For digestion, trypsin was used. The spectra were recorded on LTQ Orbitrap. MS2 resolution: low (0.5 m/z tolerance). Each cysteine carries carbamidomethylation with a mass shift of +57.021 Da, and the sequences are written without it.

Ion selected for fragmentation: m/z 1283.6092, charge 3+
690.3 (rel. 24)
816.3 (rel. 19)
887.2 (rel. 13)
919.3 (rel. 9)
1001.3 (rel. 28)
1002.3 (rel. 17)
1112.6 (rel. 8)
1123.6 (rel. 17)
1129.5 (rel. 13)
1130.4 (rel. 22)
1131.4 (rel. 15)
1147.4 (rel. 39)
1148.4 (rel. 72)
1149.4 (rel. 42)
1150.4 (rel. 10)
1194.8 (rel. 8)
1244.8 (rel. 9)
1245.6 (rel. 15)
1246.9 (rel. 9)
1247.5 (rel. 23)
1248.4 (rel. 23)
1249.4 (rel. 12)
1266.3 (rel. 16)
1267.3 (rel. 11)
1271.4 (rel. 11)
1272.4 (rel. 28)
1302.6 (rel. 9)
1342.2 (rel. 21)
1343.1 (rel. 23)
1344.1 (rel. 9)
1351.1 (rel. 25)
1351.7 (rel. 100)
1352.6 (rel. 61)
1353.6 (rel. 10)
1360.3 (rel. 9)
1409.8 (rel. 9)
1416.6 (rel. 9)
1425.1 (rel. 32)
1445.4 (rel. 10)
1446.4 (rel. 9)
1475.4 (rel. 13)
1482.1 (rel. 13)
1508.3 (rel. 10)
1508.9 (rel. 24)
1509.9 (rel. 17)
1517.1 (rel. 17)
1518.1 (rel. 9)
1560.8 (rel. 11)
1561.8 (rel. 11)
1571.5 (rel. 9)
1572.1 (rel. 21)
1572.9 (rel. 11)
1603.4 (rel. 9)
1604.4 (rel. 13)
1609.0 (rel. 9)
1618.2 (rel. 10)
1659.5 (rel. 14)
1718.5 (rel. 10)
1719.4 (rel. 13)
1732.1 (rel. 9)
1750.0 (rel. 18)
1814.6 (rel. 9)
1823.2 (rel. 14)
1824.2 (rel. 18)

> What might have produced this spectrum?
QERPPVPDLDPAFYGFTEADQDIVFNASNTYFGK
Confidence: firm

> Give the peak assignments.
y7 (816.3), y8 +A (887.2), y9 +N (1001.3), y10 +F (1148.4), y11 +V (1247.5), y20 2+ (1112.6), y24 2+ (1351.7), y28 2+ (1572.1), y31 2+ +PPV (1718.5), b8 (919.3), b10 +LD (1147.4), b20 2+ (1123.6), b24 2+ (1351.1), b25 2+ +F (1425.1), b26 2+ +N (1482.1), b27 2+ +A (1517.1), b28 2+ +S (1560.8), b31 2+ +NTY (1750.0), b32 2+ +F (1823.2), b6-NH3 (690.3), b10-H2O (1129.5), b24-H2O 2+ (1342.2), b27-H2O 2+ (1508.3), y10-H2O or b10-NH3 (1130.4), y9 isotope (1002.3), y10 isotope (1149.4)

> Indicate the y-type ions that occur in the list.
y7, y8, y9, y10, y11, y20, y24, y28 and y31.